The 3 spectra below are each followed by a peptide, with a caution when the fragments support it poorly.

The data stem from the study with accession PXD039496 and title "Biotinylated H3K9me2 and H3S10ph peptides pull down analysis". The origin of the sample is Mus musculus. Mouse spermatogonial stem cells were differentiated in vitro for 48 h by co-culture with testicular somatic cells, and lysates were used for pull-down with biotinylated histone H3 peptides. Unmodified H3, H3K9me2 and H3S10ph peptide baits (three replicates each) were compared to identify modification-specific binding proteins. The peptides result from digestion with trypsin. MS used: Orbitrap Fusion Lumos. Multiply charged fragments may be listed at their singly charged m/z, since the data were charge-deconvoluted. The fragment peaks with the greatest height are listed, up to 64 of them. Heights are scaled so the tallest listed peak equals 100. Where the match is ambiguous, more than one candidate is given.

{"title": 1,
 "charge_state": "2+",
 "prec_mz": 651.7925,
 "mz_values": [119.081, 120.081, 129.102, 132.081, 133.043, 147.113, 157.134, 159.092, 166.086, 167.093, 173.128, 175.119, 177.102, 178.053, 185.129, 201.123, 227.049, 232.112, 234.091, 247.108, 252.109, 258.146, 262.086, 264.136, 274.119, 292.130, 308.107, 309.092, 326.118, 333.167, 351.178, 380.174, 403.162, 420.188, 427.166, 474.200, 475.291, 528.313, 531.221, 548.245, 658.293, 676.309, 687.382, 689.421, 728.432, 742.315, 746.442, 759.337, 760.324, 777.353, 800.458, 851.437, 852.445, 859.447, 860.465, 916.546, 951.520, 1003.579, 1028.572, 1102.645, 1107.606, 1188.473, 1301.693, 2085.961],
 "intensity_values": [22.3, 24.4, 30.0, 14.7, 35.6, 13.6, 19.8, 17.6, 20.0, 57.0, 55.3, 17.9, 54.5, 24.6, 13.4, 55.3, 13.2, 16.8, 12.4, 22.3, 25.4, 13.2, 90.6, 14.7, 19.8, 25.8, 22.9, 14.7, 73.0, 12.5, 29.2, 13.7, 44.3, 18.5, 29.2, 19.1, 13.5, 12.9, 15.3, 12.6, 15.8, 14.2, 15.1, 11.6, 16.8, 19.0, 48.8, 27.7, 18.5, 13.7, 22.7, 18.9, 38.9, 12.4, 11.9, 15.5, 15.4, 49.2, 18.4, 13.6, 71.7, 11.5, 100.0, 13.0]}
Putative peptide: QYQAGQTVTC[Carbamidomethyl]F
Estimated confidence: confident
Protein match: Protein RRP5 homolog (Pdcd11, Q6NS46); Residues: 1156-1166; Cleavage: one end was not made by the enzyme
Peak annotations: 166.09: y1 | 326.12: y2 | 427.17: y3 | 292.13: b2 | 420.19: b3 | 548.25: b5 | 676.31: b6 | 777.35: b7 | 308.11: y2-H2O | 274.12: b2-H2O | 403.16: b3-NH3 | 474.20: b4-NH3 | 531.22: b5-NH3 | 658.29: b6-H2O | 759.34: b7-H2O | 760.32: b7-NH3 | 264.14: a2 | 120.08: Imm-F | 133.04: Imm-C(cam)

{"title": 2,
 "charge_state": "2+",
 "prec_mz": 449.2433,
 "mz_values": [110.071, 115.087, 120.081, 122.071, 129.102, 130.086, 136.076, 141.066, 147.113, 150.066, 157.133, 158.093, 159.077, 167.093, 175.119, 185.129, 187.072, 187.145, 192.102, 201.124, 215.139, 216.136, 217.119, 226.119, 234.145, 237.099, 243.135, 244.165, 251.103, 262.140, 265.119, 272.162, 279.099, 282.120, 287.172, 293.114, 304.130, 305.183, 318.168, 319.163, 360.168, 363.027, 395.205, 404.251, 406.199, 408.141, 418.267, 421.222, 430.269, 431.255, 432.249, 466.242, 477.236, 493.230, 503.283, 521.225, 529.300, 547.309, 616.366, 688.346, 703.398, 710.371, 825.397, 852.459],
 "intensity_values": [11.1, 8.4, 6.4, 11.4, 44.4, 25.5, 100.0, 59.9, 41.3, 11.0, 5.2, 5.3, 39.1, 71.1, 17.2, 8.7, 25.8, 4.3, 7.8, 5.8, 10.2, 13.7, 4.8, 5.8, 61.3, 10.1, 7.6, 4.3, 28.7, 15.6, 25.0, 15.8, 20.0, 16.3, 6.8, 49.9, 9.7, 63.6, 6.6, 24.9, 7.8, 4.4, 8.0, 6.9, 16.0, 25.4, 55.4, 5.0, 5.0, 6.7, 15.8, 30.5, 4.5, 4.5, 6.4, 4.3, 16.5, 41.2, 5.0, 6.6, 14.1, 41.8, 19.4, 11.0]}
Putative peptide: [Carbamidomethyl]-HSLAIGDK
Estimated confidence: tentative
Not ruled out: H[Carbamidomethyl]SLAIGDK (doubtful)
Too few site-determining ions to place the modification firmly.
Protein match: Protein RRP5 homolog (Pdcd11, Q6NS46); Residues: 1042-1049
Peak annotations (first sequence): 147.11: y1 | 262.14: y2 | 319.16: y3 | 432.25: y4 | 503.28: y5 | 616.37: y6 | 703.40: y7 | 282.12: b2 | 395.21: b3 | 466.24: b4 | 129.10: y1-H2O | 130.09: y1-NH3 | 167.09: a1 | 272.16: internal SLA | 110.07: Imm-H

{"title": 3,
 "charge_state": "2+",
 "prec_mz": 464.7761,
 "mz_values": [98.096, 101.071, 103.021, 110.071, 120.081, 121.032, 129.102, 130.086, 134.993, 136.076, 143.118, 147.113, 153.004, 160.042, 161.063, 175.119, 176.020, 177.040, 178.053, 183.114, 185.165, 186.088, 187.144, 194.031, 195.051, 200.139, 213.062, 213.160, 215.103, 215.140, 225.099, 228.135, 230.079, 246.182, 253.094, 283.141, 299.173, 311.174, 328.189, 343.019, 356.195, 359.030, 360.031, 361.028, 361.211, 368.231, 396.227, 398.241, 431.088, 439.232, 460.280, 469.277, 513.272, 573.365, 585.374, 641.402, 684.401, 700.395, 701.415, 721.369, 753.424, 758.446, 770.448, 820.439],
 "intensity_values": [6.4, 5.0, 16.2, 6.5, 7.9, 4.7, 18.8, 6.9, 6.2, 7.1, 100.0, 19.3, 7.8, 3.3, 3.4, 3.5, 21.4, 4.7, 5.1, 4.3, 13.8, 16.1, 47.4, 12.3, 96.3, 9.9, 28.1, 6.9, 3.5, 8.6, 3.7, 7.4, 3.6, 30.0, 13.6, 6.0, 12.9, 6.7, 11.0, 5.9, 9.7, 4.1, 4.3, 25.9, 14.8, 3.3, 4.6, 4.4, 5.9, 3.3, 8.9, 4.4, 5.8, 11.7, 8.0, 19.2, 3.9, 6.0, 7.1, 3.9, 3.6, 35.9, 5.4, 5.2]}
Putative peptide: [Carbamidomethyl]-IGQLVDVK
Estimated confidence: fairly confident
Protein match: Protein RRP5 homolog (Pdcd11, Q6NS46); Residues: 635-642
Peak annotations: 147.11: y1 | 246.18: y2 | 361.21: y3 | 460.28: y4 | 573.37: y5 | 701.42: y6 | 758.45: y7 | 228.14: b2 | 356.20: b3 | 469.28: b4 | 129.10: y1-H2O | 130.09: y1-NH3 | 684.40: y6-NH3 | 143.12: a1 | 200.14: a2 | 299.17: internal GQL | 328.19: internal LVD | 398.24: internal GQLV | 101.07: Imm-Q